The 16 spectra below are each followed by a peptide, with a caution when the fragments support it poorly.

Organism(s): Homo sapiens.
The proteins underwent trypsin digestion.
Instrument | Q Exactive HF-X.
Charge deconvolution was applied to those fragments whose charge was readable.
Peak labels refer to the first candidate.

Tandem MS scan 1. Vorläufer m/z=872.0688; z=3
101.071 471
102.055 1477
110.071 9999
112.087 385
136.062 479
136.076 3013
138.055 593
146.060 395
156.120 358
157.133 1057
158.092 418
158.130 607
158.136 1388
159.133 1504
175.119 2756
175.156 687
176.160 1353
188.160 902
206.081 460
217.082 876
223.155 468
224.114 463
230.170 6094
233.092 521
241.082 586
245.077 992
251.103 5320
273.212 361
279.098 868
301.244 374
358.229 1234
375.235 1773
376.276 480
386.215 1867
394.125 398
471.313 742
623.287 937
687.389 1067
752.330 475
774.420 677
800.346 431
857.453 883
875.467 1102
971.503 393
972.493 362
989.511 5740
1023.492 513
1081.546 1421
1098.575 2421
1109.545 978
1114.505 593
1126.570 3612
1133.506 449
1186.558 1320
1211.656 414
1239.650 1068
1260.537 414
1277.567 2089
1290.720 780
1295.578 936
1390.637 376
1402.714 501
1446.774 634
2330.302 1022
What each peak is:
* 110.071 = imm(H)
* 230.170 = cleaved tag
* 989.511 = b7
* 251.103 = internal YS
* 1126.570 = b8
* 136.076 = imm(Y)
* 175.119 = y1
* 1098.575 = a8
* 1277.567 = y11-H3PO4
* 386.215 = y3
* 102.055 = imm(E)
* 358.229 = b1
* 875.467 = b6
* 1239.650 = b9
* 687.389 = b4
* 1109.545 = b8-NH3
* 857.453 = b6-H2O
* 217.082 = internal SE
* 471.313 = b2
* 774.420 = b5
* 1114.505 = y10-H3PO4
* 233.092 = internal YS-H2O
* 1402.714 = b10
* 101.071 = imm(Q)
* 800.346 = y7-H3PO4
* 158.092 = y1-NH3
* 1211.656 = a9
* 971.503 = b7-H2O
* 112.087 = imm(R-NH3)
* 972.493 = b7-NH3
Proposed sequence: (tmt)-QISESTNHIYSNLANC(cam)S(ph)PNR
Conf.: 98%
Precursor error: +0.0 ppm | Neutral mass: 2613.185 Da

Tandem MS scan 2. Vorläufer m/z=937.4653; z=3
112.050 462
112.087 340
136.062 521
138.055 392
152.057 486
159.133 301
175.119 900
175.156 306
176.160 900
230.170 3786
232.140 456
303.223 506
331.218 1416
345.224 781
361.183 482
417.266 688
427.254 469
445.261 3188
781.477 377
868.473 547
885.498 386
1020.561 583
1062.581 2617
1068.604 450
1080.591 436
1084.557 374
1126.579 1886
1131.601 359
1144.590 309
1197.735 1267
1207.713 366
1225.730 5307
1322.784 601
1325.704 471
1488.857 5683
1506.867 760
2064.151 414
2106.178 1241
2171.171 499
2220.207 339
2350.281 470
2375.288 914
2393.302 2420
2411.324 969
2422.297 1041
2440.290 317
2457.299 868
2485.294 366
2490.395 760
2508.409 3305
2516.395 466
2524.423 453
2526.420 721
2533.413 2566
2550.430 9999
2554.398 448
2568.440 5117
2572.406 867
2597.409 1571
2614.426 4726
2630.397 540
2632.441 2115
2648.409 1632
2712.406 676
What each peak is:
* 1488.857 = b10-H3PO4
* 1225.730 = b7
* 230.170 = cleaved tag
* 445.261 = b2
* 1126.579 = y11-H3PO4
* 331.218 = b1
* 1197.735 = a7
* 175.119 = y1
* 345.224 = y3
* 417.266 = a2
* 1322.784 = b8
* 868.473 = b6
* 303.223 = a1
* 427.254 = b2-H2O
* 232.140 = y2
* 781.477 = internal PPTQK(tmt)
* 1207.713 = b7-H2O
* 112.087 = imm(R-NH3)
Proposed sequence: (tmt)-TNPPTQK(tmt)PPS(ph)PPM(ox)S(ph)GRGTLGR
Conf.: 55%
Not ruled out: (tmt)-TNPPTQK(tmt)PPS(ph)PPM(ox)SGRGT(ph)LGR (25%); (tmt)-TNPPTQK(tmt)PPSPPM(ox)S(ph)GRGT(ph)LGR (5%)
Localization is not certain.
Neutral mass: 2809.374 Da

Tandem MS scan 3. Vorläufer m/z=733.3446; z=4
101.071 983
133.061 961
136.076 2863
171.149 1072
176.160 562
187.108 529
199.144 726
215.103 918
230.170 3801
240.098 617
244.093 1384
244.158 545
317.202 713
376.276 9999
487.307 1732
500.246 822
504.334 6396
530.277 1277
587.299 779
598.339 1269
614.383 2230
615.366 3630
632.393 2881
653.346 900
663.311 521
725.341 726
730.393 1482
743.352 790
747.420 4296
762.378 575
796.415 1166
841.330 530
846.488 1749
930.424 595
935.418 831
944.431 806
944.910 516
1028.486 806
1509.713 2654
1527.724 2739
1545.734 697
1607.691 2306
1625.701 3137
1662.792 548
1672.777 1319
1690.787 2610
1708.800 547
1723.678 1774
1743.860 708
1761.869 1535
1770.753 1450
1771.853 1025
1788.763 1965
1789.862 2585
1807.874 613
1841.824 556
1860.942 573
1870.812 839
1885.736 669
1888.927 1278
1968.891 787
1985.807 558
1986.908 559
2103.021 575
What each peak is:
* 376.276 = y1
* 504.334 = y2
* 747.420 = y4
* 230.170 = cleaved tag
* 615.366 = y3-NH3
* 1625.701 = b14-H3PO4
* 632.393 = y3
* 136.076 = imm(Y)
* 614.383 = y3-H2O
* 1788.763 = b15-H3PO4
* 1723.678 = b14
* 846.488 = y5
* 487.307 = y2-NH3
* 730.393 = y4-NH3
* 244.093 = internal DQ
* 530.277 = b4-H3PO4
* 171.149 = internal VV-CO
* 101.071 = imm(Q)
* 215.103 = internal VD
* 653.346 = y9-NH3++
* 500.246 = internal DERV
* 587.299 = b5-H3PO4
* 199.144 = internal VV
* 317.202 = b1
* 1986.908 = b17-H3PO4
* 1985.807 = b16
* 244.158 = y2-NH3++
* 841.330 = b7-H3PO4
* 187.108 = internal SV
Proposed sequence: (tmt)-SSGS(ph)GS(ph)SVADERVDYVVVDQQK(tmt)
Conf.: 25%
Not ruled out: (tmt)-SSGS(ph)GSS(ph)VADERVDYVVVDQQK(tmt) (25%); (tmt)-SS(ph)GSGS(ph)SVADERVDYVVVDQQK(tmt) (20%); (tmt)-SS(ph)GSGSS(ph)VADERVDYVVVDQQK(tmt) (20%)
Localization is not certain.
Neutral mass: 2929.349 Da

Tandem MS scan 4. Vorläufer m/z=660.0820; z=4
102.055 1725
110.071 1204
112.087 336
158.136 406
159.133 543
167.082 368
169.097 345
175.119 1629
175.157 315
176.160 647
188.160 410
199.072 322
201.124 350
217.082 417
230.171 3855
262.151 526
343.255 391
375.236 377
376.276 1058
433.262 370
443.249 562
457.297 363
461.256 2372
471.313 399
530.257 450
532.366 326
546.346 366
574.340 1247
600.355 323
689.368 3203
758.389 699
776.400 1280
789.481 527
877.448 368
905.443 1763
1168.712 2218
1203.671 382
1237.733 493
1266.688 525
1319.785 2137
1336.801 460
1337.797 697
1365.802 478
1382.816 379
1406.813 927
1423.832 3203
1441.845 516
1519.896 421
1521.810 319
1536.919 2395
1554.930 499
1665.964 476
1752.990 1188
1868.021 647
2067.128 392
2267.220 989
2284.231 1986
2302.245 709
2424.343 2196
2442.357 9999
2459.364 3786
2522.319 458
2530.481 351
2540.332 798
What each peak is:
* 230.171 = cleaved tag
* 689.368 = b5
* 461.256 = b3
* 1168.712 = y8-H3PO4
* 905.443 = b7
* 102.055 = imm(E)
* 175.119 = y1
* 776.400 = b6
* 574.340 = b4
* 758.389 = b6-H2O
* 443.249 = b3-H2O
* 262.151 = y2
* 1266.688 = y8
* 375.236 = y3
* 433.262 = a3
* 877.448 = a7
* 546.346 = a4
* 112.087 = imm(R-NH3)
* 1521.810 = y11-H3PO4
Proposed sequence: (tmt)-SGSLDSELSVS(ph)PK(tmt)RNS(ph)ISR
Conf.: 75%
Not ruled out: (tmt)-SGSLDSELS(ph)VSPK(tmt)RNS(ph)ISR (20%)
Localization is not certain.
Neutral mass: 2636.299 Da

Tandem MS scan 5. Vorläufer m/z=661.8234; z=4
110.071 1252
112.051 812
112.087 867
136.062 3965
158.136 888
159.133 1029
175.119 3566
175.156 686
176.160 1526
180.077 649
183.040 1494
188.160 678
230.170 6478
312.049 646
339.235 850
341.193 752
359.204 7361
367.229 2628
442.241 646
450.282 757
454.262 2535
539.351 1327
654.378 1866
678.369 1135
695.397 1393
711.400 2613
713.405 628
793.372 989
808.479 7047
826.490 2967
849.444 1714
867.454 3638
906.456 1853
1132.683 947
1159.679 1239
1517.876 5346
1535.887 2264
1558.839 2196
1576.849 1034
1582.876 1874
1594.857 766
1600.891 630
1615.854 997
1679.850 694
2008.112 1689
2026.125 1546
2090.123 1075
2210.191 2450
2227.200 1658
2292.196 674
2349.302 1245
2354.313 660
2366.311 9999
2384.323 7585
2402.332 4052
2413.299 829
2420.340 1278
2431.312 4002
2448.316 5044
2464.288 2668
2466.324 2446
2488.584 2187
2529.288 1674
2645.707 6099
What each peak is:
* 359.204 = y3
* 808.479 = y7-H3PO4
* 230.170 = cleaved tag
* 867.454 = b7-H3PO4
* 175.119 = y1
* 367.229 = b1
* 711.400 = b5
* 454.262 = b2
* 654.378 = b4
* 906.456 = y7
* 695.397 = y6-H3PO4
* 539.351 = a3
* 110.071 = imm(H)
* 1615.854 = y12-CH4SO
* 793.372 = y6
* 112.087 = imm(R-NH3)
* 339.235 = a1
* 341.193 = y3-H2O
* 1679.850 = y12
* 442.241 = y4-H3PO4
Proposed sequence: (tmt)-HSLSGSS(ph)PGM(ox)K(tmt)DIPRT(ph)PSR
Conf.: 75%
Not ruled out: (tmt)-HSLSGS(ph)SPGM(ox)K(tmt)DIPRT(ph)PSR (20%)
Localization is not certain.
Neutral mass: 2643.264 Da

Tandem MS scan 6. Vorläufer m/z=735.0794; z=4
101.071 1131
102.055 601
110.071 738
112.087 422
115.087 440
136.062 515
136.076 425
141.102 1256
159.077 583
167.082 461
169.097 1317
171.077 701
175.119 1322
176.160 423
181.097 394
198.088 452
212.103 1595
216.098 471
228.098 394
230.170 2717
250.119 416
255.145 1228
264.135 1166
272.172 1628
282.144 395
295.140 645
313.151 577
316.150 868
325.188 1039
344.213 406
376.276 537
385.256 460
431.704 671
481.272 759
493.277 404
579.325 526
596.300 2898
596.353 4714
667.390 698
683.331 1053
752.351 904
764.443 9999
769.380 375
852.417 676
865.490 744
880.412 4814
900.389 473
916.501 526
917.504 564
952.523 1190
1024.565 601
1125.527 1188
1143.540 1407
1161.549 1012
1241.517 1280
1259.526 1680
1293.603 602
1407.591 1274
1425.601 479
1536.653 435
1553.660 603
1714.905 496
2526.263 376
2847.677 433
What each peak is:
* 764.443 = y7
* 880.412 = b6-H3PO4
* 596.353 = y5
* 596.300 = b3
* 230.170 = cleaved tag
* 1259.526 = b9-H3PO4
* 272.172 = y2
* 212.103 = internal PN
* 175.119 = y1
* 169.097 = internal PA
* 141.102 = internal PA-CO
* 255.145 = y2-NH3
* 952.523 = y9
* 101.071 = imm(Q)
* 683.331 = b4
* 325.188 = internal PNL
* 752.351 = b5-H3PO4
* 481.272 = b2
* 865.490 = y8
* 110.071 = imm(H)
* 667.390 = y6
* 295.140 = internal PSQ-H2O
* 159.077 = internal SA
* 313.151 = internal PSQ
* 579.325 = y5-NH3
* 216.098 = internal SQ
* 385.256 = y3
* 198.088 = internal SQ-H2O
* 112.087 = imm(R-NH3)
* 344.213 = b1
* 493.277 = internal PAPNL
Proposed sequence: (tmt)-NHDSS(ph)QPTT(ph)PSQSSAASTPAPNLPR
Conf.: 55%
Not ruled out: (tmt)-NHDSS(ph)QPT(ph)TPSQSSAASTPAPNLPR (15%); (tmt)-NHDSS(ph)QPTTPSQSS(ph)AASTPAPNLPR (5%); (tmt)-NHDSS(ph)QPTTPSQS(ph)SAASTPAPNLPR (5%); anything else (20%)
Localization is not certain.
Neutral mass: 2936.288 Da

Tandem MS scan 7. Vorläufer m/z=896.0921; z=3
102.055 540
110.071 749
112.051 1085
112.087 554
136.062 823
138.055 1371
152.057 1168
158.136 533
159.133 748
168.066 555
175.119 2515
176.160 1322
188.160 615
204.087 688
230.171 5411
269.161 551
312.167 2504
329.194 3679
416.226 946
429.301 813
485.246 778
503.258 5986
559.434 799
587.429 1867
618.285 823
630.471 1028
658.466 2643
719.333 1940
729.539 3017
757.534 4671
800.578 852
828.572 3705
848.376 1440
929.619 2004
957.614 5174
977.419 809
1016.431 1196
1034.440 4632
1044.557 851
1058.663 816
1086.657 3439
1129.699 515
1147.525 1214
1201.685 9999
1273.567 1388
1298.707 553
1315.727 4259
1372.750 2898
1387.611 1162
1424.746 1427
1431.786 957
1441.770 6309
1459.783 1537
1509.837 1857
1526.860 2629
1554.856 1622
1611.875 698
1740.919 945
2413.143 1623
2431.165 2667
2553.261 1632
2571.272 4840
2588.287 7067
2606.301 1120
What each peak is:
* 1201.685 = b7
* 1441.770 = b10-H3PO4
* 503.258 = y5
* 230.171 = cleaved tag
* 957.614 = b5
* 757.534 = b3
* 1034.440 = y10
* 1315.727 = b8
* 828.572 = b4
* 329.194 = y3
* 1086.657 = b6
* 729.539 = a3
* 1372.750 = b9
* 658.466 = b2
* 175.119 = y1
* 312.167 = y3-NH3
* 929.619 = a5
* 719.333 = y7
* 587.429 = b1
* 1554.856 = b11-H3PO4
* 848.376 = y8
* 1273.567 = y13-H3PO4
* 1147.525 = y11
* 1016.431 = y10-H2O
* 1387.611 = y14-H3PO4
* 630.471 = a2
* 416.226 = y4
* 1740.919 = b13-H3PO4
* 800.578 = a4
* 618.285 = y6
* 1058.663 = a6
* 977.419 = y9
* 559.434 = a1
* 485.246 = y5-H2O
* 1611.875 = b12-H3PO4
* 112.087 = imm(R-NH3)
* 1298.707 = b8-NH3
* 102.055 = imm(E)
Proposed sequence: (tmt)-K(tmt)AVAEEDNGS(ph)IGEETDSSPGR
Conf.: 99%
Precursor error: +0.3 ppm | Neutral mass: 2685.254 Da

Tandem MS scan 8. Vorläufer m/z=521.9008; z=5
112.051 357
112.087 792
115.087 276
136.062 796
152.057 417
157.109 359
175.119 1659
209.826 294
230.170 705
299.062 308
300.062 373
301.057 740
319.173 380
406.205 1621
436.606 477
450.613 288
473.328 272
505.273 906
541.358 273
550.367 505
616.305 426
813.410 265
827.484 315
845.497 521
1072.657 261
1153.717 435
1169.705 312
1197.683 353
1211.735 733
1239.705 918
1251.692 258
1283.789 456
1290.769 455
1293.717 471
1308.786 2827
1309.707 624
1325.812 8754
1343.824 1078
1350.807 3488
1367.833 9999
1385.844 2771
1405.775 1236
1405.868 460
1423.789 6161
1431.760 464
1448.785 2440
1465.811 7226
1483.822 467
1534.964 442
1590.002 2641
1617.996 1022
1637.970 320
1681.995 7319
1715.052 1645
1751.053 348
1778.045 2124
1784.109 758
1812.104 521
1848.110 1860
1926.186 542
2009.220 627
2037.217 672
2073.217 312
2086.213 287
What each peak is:
* 1681.995 = b11
* 175.119 = y1
* 1715.052 = b12-CH4SO
* 406.205 = y4
* 1617.996 = b11-CH4SO
* 505.273 = y5
* 112.087 = imm(R-NH3)
* 230.170 = cleaved tag
* 2037.217 = b15-CH4SO
* 1812.104 = b13-CH4SO
* 1534.964 = b10
* 616.305 = y6-NH3
* 319.173 = y3
* 157.109 = y1-H2O
Proposed sequence: (tmt)-TK(tmt)RPAPARPTM(ox)PPPQVSGSR
Conf.: 90%
Precursor error: -0.5 ppm | Neutral mass: 2604.468 Da

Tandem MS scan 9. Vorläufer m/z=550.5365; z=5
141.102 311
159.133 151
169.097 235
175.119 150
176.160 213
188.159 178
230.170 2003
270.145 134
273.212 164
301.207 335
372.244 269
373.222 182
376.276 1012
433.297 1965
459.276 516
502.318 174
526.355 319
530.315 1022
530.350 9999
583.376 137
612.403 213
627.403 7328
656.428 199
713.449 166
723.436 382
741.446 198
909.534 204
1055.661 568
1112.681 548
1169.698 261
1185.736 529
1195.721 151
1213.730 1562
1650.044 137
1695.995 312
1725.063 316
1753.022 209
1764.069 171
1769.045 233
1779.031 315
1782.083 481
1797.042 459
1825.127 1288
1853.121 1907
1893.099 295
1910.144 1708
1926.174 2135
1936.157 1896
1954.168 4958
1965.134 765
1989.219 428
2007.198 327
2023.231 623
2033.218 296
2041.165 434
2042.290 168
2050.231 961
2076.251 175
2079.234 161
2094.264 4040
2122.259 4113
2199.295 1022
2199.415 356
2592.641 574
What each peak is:
* 530.350 = y3
* 627.403 = y4
* 1954.168 = b15
* 2122.259 = b17
* 2094.264 = a17
* 1926.174 = a15
* 230.170 = cleaved tag
* 433.297 = y2
* 1853.121 = b14
* 1936.157 = b15-H2O
* 1213.730 = b9
* 1825.127 = a14
* 530.315 = b4
* 376.276 = y1
* 1055.661 = b7
* 1112.681 = b8
* 1185.736 = a9
* 459.276 = b3
* 1782.083 = b13
* 301.207 = b1
* 526.355 = internal PAK(tmt)
* 1725.063 = b12
* 141.102 = internal AP-CO
* 2033.218 = b16-H2O
* 372.244 = b2
* 169.097 = internal AP
* 741.446 = internal PGK(tmt)GAT
* 502.318 = a4
* 1764.069 = b13-H2O
* 273.212 = a1
* 1195.721 = b9-H2O
* 583.376 = internal PAK(tmt)G
* 270.145 = internal ATP
Proposed sequence: (tmt)-AASAPAK(tmt)GTPGK(tmt)GATPAPPGK(tmt)
Conf.: 99%
Precursor error: -0.3 ppm | Neutral mass: 2747.646 Da

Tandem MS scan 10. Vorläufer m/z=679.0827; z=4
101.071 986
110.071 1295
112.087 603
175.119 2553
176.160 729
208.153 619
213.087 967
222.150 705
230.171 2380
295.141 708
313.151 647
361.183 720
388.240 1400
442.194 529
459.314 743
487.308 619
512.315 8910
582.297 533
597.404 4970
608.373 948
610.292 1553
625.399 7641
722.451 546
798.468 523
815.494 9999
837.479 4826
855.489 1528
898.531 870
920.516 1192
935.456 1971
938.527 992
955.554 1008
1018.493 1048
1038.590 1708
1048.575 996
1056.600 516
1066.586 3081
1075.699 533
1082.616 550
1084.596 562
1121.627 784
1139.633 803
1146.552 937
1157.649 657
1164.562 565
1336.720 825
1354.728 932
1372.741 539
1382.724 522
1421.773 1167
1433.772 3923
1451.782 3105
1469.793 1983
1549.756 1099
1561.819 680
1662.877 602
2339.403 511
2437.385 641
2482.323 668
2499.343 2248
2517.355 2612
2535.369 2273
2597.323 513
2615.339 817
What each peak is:
* 815.494 = y5
* 512.315 = b3-H3PO4
* 625.399 = b4-H3PO4
* 837.479 = b6-H3PO4
* 1451.782 = y12-H3PO4
* 1066.586 = b8-H3PO4
* 175.119 = y1
* 230.171 = cleaved tag
* 935.456 = b6
* 610.292 = b3
* 1549.756 = y12
* 1018.493 = b7-H2O
* 938.527 = b7-H3PO4
* 101.071 = imm(Q)
* 213.087 = internal PD
* 1146.552 = b8-H2O
* 1354.728 = y11-H3PO4
* 898.531 = y6-H3PO4
* 1139.633 = y9-H3PO4
* 361.183 = y3
* 295.141 = internal QPS-H2O
* 222.150 = b2++
* 313.151 = internal QPS
* 112.087 = imm(R-NH3)
* 1164.562 = b8
* 1082.616 = y8-H3PO4
* 722.451 = b5-H3PO4
* 582.297 = a3
* 442.194 = internal PDTQ
* 798.468 = y5-NH3
Proposed sequence: (tmt)-RGS(ph)LPDTQPSQGPST(ph)PK(tmt)GER
Conf.: 80%
Not ruled out: (tmt)-RGS(ph)LPDTQPSQGPS(ph)TPK(tmt)GER (10%); (tmt)-RGS(ph)LPDTQPS(ph)QGPSTPK(tmt)GER (5%)
Localization is not certain.
Neutral mass: 2712.302 Da

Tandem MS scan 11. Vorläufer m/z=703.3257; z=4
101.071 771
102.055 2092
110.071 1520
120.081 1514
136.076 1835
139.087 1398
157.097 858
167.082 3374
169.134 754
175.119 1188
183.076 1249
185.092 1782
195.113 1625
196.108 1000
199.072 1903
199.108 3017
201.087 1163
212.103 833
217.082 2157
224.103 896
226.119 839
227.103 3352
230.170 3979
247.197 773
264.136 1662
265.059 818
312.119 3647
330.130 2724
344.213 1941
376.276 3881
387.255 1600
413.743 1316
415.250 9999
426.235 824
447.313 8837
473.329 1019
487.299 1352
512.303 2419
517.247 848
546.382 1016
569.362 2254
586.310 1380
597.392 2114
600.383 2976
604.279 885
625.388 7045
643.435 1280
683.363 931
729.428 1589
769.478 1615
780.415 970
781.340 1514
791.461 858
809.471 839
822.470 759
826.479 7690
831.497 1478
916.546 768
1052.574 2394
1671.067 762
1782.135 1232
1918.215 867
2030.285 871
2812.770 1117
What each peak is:
* 826.479 = y7
* 312.119 = b3-H2O
* 600.383 = y5
* 330.130 = b3
* 1052.574 = y9
* 102.055 = imm(E)
* 729.428 = y6
* 487.299 = y4
* 413.743 = y7++
* 183.076 = b2-H2O
* 175.119 = y1
* 201.087 = b2
* 101.071 = imm(Q)
Proposed sequence: (ac)-ASEAPS(ph)PPRS(ph)PPPPTSPEPELAQLR
Conf.: 35%
Not ruled out: (ac)-ASEAPS(ph)PPRSPPPPTS(ph)PEPELAQLR (25%); (ac)-ASEAPSPPRS(ph)PPPPTS(ph)PEPELAQLR (20%); anything else (20%)
Localization is not certain.
Neutral mass: 2809.274 Da

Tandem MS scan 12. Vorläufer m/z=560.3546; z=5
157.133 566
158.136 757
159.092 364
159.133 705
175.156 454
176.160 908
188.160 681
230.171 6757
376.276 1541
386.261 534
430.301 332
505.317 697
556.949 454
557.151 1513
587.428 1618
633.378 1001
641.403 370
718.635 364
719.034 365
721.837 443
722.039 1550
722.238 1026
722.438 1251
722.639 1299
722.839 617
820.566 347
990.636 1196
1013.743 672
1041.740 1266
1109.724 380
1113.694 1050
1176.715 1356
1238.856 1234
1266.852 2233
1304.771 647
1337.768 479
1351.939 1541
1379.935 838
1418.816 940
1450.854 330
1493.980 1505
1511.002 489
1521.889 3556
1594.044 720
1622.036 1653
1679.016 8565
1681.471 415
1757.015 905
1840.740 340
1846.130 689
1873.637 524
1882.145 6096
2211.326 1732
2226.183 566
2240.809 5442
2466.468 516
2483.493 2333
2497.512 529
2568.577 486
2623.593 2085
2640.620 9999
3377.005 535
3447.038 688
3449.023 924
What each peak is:
* 230.171 = cleaved tag
* 1266.852 = b5
* 2211.326 = y12
* 1622.036 = b8
* 587.428 = b1
* 376.276 = y1
* 1351.939 = a6
* 1493.980 = b7
* 1176.715 = y5
* 1041.740 = b3
* 1238.856 = a5
* 990.636 = y4
* 633.378 = y3
* 1418.816 = y7
* 1757.015 = y10
* 1379.935 = b6
* 1594.044 = a8
* 505.317 = y2
* 1013.743 = a3
* 1304.771 = y6
* 556.949 = precursor-NH3^5
* 159.092 = imm(W)
Proposed sequence: (tmt)-K(tmt)PK(tmt)PQINQWK(tmt)QEK(tmt)
Conf.: 99%
Precursor error: +0.5 ppm | Neutral mass: 2796.737 Da

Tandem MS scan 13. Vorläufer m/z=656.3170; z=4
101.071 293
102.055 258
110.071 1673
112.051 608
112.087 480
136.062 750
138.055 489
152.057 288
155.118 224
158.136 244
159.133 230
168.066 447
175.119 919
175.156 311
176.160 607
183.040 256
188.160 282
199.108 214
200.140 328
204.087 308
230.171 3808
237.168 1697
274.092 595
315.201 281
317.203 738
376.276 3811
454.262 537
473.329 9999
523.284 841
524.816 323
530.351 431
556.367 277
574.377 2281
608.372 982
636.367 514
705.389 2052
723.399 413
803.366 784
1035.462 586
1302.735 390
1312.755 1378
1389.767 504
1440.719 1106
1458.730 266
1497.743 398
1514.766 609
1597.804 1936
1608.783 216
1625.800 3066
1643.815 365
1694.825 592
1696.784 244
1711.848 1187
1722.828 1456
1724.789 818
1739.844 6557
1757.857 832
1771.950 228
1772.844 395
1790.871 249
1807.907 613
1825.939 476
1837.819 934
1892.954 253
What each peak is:
* 473.329 = y2
* 376.276 = y1
* 230.171 = cleaved tag
* 574.377 = y3
* 237.168 = y2++
* 110.071 = imm(H)
* 1837.819 = b14-H3PO4
* 523.284 = b3-H3PO4
* 803.366 = b5-H2O
* 317.203 = b1
* 454.262 = b2
* 636.367 = b4-H3PO4
* 112.087 = imm(R-NH3)
* 723.399 = b5-H3PO4
* 101.071 = imm(Q)
* 556.367 = y3-H2O
* 102.055 = imm(E)
Proposed sequence: (tmt)-SHS(ph)LSPT(ph)HREDGQNITPK(tmt)
Conf.: 40%
Not ruled out: (tmt)-SHS(ph)LS(ph)PTHREDGQNITPK(tmt) (30%); (tmt)-SHS(ph)LSPTHREDGQNIT(ph)PK(tmt) (15%); (tmt)-SHSLS(ph)PT(ph)HREDGQNITPK(tmt) (10%)
Localization is not certain.
Neutral mass: 2621.239 Da

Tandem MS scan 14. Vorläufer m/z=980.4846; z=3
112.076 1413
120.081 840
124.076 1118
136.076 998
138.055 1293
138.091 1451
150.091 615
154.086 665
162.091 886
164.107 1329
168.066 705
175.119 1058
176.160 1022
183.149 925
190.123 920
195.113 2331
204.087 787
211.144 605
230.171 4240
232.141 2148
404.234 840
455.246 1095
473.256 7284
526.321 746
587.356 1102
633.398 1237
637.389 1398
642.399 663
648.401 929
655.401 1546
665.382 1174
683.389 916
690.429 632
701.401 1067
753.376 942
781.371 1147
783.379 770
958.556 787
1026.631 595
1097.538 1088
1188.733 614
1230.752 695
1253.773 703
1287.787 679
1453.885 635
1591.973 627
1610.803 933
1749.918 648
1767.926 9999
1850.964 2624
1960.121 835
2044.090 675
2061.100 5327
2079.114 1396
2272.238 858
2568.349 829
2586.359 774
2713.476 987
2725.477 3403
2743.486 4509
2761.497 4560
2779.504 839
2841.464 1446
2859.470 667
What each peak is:
* 1767.926 = y15
* 473.256 = b3-H3PO4
* 2061.100 = y18-H3PO4
* 230.171 = cleaved tag
* 1850.964 = y16-H3PO4
* 232.141 = y2
* 781.371 = b5
* 1097.538 = y11
* 175.119 = y1
* 753.376 = a5
* 683.389 = b5-H3PO4
* 404.234 = b2
* 120.081 = imm(F)
* 783.379 = y7
* 1749.918 = y15-H2O
Proposed sequence: (tmt)-SSS(ph)PIPLT(ph)PSK(tmt)EGSAVFAGFEGR
Conf.: 85%
Not ruled out: anything else (15%)
Precursor error: +1.2 ppm | Neutral mass: 2938.432 Da

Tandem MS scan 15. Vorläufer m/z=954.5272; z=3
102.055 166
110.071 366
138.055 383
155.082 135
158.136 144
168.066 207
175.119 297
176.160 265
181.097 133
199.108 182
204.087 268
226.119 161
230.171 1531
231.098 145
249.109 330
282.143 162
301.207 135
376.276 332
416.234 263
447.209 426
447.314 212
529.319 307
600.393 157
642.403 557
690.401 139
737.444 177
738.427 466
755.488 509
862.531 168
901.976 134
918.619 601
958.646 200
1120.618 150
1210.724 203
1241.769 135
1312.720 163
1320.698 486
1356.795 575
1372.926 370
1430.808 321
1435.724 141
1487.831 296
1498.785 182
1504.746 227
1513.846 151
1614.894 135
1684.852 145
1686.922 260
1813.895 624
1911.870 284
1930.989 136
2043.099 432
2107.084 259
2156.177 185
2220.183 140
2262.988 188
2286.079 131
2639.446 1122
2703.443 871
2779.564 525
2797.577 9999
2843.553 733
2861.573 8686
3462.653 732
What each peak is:
* 2861.573 = precursor
* 230.171 = cleaved tag
* 642.403 = b4
* 755.488 = b5
* 2043.099 = y15-CH4SO
* 376.276 = y1
* 1430.808 = y8
* 529.319 = b3
* 416.234 = b2
* 2107.084 = y15
* 447.314 = y2
* 1210.724 = y6
* 2156.177 = y16-CH4SO
* 102.055 = imm(E)
* 1513.846 = y9-CH4SO
* 2220.183 = y16
* 690.401 = y4
* 1614.894 = y10-CH4SO
Proposed sequence: (tmt)-GEILIGGQSVTM(ox)GYYK(tmt)NEAK(tmt)
Conf.: 90%
Precursor error: -0.5 ppm | Neutral mass: 2860.560 Da

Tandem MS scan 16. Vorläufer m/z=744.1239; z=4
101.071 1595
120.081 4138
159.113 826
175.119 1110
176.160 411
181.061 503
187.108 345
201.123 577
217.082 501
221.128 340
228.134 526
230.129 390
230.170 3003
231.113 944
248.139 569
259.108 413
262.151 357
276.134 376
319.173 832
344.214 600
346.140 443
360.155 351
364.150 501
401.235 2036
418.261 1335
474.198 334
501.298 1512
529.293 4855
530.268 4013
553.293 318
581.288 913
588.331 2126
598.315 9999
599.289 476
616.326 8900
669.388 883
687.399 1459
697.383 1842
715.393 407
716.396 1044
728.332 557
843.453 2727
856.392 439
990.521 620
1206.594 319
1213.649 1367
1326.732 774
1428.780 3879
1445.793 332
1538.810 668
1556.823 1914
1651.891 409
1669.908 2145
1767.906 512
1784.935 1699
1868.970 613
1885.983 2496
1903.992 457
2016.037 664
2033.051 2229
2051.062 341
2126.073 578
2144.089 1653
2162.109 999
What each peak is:
* 598.315 = b5-H2O
* 616.326 = b5
* 529.293 = b4
* 120.081 = imm(F)
* 530.268 = y5
* 230.170 = cleaved tag
* 843.453 = b7
* 1885.983 = y15-H3PO4
* 2033.051 = y16-H3PO4
* 1669.908 = y13-H3PO4
* 588.331 = a5
* 401.235 = b3
* 1556.823 = y12-H3PO4
* 697.383 = b6-H2O
* 1784.935 = y14-H3PO4
* 101.071 = imm(Q)
* 501.298 = a4
* 687.399 = a6
* 1213.649 = y9-H3PO4
* 175.119 = y1
* 319.173 = y3
* 159.113 = internal SV-CO
* 1326.732 = y10-H3PO4
* 990.521 = b8
* 344.214 = b2
* 248.139 = internal QF-CO
* 728.332 = y7-H3PO4
* 228.134 = internal VQ
* 217.082 = internal TD
* 364.150 = internal FTD
* 346.140 = internal FTD-H2O
* 856.392 = y8-H3PO4
* 715.393 = b6
* 276.134 = internal QF
* 262.151 = y2
* 187.108 = internal SV
* 1206.594 = b10
Proposed sequence: (tmt)-GGGQSVQFTDIETLK(tmt)QES(ph)PNGSR
Conf.: 99%
Precursor error: +0.6 ppm | Neutral mass: 2972.466 Da